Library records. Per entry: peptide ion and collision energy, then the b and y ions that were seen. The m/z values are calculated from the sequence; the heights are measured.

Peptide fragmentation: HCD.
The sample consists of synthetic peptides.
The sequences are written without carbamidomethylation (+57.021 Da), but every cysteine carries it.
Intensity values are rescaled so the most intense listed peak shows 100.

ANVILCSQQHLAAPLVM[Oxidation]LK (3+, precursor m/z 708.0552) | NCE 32
147.113 5 y1
186.087 100 b2
260.197 8 y2
285.156 58 b3
358.722 2 y6^2
398.240 11 b4
407.232 12 y3
506.301 4 y4
511.324 1 b5
554.831 1 y10^2
619.385 1 y5
682.890 1 y12^2
716.438 20 y6
787.475 9 y7
806.421 21 y14^2
858.512 13 y8
862.963 30 y15^2
886.445 1 b8
919.505 21 y16^2
969.039 5 y17^2
971.596 7 y9
1108.655 6 y10
1236.713 1 y11
1451.804 1 y13

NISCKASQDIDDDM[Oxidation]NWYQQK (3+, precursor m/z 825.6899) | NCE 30
147.113 41 y1
228.134 81 b2
275.171 44 y2
315.166 10 b3
403.230 47 y3
475.197 4 b4
502.727 9 b9^2
566.293 100 y4
603.292 7 b5
674.329 22 b6
752.373 44 y5
761.361 13 b7
866.416 29 y6
889.420 8 b8
1000.936 5 y16^2
1004.447 47 b9
1013.451 13 y7
1117.531 13 b10
1124.468 14 y18^2
1128.478 10 y8
1232.558 9 b11
1243.505 12 y9
1358.532 29 y10

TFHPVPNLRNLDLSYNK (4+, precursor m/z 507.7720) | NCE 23
147.113 15 y1
212.613 3 y3^2
256.129 11 y4^2
261.156 8 y2
291.655 11 b5^2
312.671 8 y5^2
340.182 3 b6^2
386.182 19 b3
397.203 5 b7^2
424.219 25 y3
468.918 16 b12^3
482.928 37 y12^3
511.251 62 y4
515.951 7 y13^3
535.623 4 b14^3
548.302 4 y14^3
561.799 8 y9^2
582.303 29 b5
588.817 14 b10^2
593.988 11 y15^3
618.341 11 y10^2
624.335 26 y5
643.011 9 y16^3
645.359 12 b11^2
675.362 19 y11^2
702.873 100 b12^2
723.889 40 y12^2
739.362 10 y6
759.415 19 b13^2
821.949 3 y14^2

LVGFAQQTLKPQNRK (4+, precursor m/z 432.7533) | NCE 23
147.113 2 y1
213.160 30 b2
270.181 3 b3
321.688 4 y5^2
328.870 1 y8^3
371.556 1 y9^3
385.735 6 y6^2
414.242 6 y10^3
417.250 4 b4
437.921 20 y11^3
442.277 13 y7^2
486.944 12 y12^3
488.287 6 b5
492.801 42 y8^2
505.951 100 y13^3
538.974 25 y14^3
556.830 53 y9^2
616.345 1 b6
620.860 22 y10^2
642.368 11 y5
656.375 64 b12^2
656.378 64 y11^2
729.912 3 y12^2
758.423 6 y13^2

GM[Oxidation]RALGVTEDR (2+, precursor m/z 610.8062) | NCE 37
175.119 100 y1
205.064 2 b2
290.146 66 y2
361.165 2 b3
419.188 4 y3
508.778 9 y9^2
520.236 15 y4
545.286 2 b5
602.308 6 b6
619.305 8 y5
676.326 55 y6
701.376 2 b7
789.410 34 y7
860.447 44 y8
931.467 2 b9
1046.494 2 b10

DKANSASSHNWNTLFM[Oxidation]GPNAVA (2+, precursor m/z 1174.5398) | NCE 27
315.166 3 b3
429.209 5 b4
471.256 23 y5
528.278 34 y6
587.278 7 b6
674.310 6 b7
675.313 25 y7
761.342 4 b8
763.853 3 b14^2
822.381 25 y8
837.387 7 b15^2
898.401 19 b9
910.905 15 b16^2
935.466 6 y9
939.415 15 b17^2
987.942 4 b18^2
1012.444 14 b10
1044.963 23 b19^2
1080.482 100 b20^2
1117.026 6 y21^2
1130.016 79 b21^2
1198.524 14 b11
1312.567 9 b12
1526.698 6 b14

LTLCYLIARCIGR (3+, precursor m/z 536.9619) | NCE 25
175.119 1 y1
215.139 19 b2
232.140 1 y2
328.223 1 b3
331.182 1 y5^2
345.224 1 y3
366.700 2 y6^2
423.242 3 y7^2
479.784 5 y8^2
488.254 1 b4
505.255 1 y4
552.815 1 b9^2
561.316 19 y9^2
641.331 49 y10^2
651.317 1 b5
661.356 1 y5
689.373 1 b11^2
697.873 100 y11^2
732.393 1 y6
748.397 41 y12^2
764.401 1 b6